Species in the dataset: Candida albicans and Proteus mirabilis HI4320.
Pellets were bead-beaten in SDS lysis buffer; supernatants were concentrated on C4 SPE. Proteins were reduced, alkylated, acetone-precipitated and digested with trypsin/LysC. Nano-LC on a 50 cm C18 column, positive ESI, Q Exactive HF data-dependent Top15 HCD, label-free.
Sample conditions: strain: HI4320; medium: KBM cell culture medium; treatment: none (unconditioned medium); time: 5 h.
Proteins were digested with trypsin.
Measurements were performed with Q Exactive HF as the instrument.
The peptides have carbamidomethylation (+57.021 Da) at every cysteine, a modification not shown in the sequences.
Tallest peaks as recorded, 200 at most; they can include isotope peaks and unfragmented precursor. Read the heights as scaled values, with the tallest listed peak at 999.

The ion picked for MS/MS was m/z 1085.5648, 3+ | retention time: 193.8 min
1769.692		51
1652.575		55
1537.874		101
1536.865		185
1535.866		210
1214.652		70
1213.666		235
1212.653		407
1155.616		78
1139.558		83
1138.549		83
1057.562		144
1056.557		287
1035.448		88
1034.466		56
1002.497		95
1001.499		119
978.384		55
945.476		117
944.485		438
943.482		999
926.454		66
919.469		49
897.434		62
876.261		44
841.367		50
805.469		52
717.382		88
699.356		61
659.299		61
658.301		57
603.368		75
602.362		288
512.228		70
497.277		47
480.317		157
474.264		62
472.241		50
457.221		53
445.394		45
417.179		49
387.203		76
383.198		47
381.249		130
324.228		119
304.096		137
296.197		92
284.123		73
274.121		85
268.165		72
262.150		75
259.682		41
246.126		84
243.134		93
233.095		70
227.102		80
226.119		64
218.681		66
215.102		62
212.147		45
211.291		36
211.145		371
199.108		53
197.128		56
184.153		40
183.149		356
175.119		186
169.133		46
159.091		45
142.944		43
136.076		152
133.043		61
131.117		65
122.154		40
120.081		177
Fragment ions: 175.119 is y1, 602.362 is y5, 717.382 is y6, 943.482 is y8, 472.241 is y8++, 1056.557 is y9, 1155.616 is y10, 1212.653 is y11, 1535.866 is y14, 304.096 is b3, 417.179 is b4, 978.384 is b9, 926.454 is y8-NH3, 324.228 is IPL internal, 381.249 is PLLG internal, 387.203 is ILC internal, 480.317 is PLLGV internal, 133.043 is imm(C(cam)), 603.368 is y5 isotope, 944.485 is y8 isotope, 1057.562 is y9 isotope, 1213.666 is y11 isotope, 1536.865 is y14 isotope, 1537.874 is y14 2nd isotope
Call: GDMLSMEDVLEILCIPLLGVIPEDQSVLR
Reliability: fairly high, 90%
PTMs: only the fixed ones | Elemental formula: C142H240N34O46S3 | Precursor mass error: +2.4 ppm | Bond coverage: 11 of 28 | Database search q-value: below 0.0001 | Measured neutral mass: 3253.673 Da | Order not shown by the fragments: G1-M3, S5-V9, L10-I15, P16-L18, P22-E23, Q25-L28